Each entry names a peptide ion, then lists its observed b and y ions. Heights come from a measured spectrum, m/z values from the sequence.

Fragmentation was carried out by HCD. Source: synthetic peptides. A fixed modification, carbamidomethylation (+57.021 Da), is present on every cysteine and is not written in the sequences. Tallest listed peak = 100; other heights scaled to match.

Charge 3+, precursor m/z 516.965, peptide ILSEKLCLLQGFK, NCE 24
peak 147.113 1 "y1"
peak 227.175 13 "b2"
peak 351.203 2 "y3"
peak 479.261 2 "y4"
peak 553.823 6 "y9(2+)"
peak 592.345 2 "y5"
peak 618.344 3 "y10(2+)"
peak 661.860 100 "y11(2+)"
peak 705.429 2 "y6"
peak 718.403 36 "y12(2+)"
peak 844.460 2 "b7"
peak 865.460 5 "y7"
peak 978.544 4 "y8"

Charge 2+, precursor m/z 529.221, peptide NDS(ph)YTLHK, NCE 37
peak 147.113 48 "y1"
peak 230.077 26 "b2"
peak 284.172 100 "y2"
peak 331.187 2 "y5(2+)"
peak 397.076 5 "b3"
peak 397.256 34 "y3"
peak 498.303 64 "y4"
peak 661.367 40 "y5"
peak 828.365 9 "y6"

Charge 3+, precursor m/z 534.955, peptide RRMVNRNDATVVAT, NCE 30
peak 120.066 58 "y1"
peak 191.103 42 "y2"
peak 272.163 7 "b4(2+)"
peak 290.171 2 "y3"
peak 407.235 2 "b6(2+)"
peak 464.256 4 "b7(2+)"
peak 521.770 28 "b8(2+)"
peak 557.288 2 "b9(2+)"
peak 607.812 9 "b10(2+)"
peak 657.346 95 "b11(2+)"
peak 706.881 100 "b12(2+)"
peak 742.399 49 "b13(2+)"

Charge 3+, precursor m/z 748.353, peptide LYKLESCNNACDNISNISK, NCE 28
peak 147.113 14 "y1"
peak 234.145 47 "y2"
peak 277.155 17 "b2"
peak 347.229 14 "y3"
peak 405.250 7 "b3"
peak 461.272 19 "y4"
peak 518.334 17 "b4"
peak 525.748 14 "y9(2+)"
peak 548.304 87 "y5"
peak 561.266 3 "y10(2+)"
peak 561.766 27 "b9(2+)"
peak 597.285 29 "b10(2+)"
peak 618.288 4 "y11(2+)"
peak 647.376 36 "b5"
peak 661.388 24 "y6"
peak 734.408 9 "b6"
peak 775.431 36 "y7"
peak 791.835 4 "b13(2+)"
peak 848.377 7 "b14(2+)"
peak 890.458 67 "y8"
peak 894.439 9 "b7"
peak 919.904 3 "y16(2+)"
peak 983.951 20 "y17(2+)"
peak 1008.482 11 "b8"
peak 1048.972 3 "b18(2+)"
peak 1050.488 100 "y9"
peak 1065.483 4 "y18(2+)"
peak 1121.526 30 "y10"
peak 1122.525 23 "b9"
peak 1193.562 14 "b10"
peak 1235.568 7 "y11"
peak 1349.611 4 "y12"
peak 1468.620 3 "b12"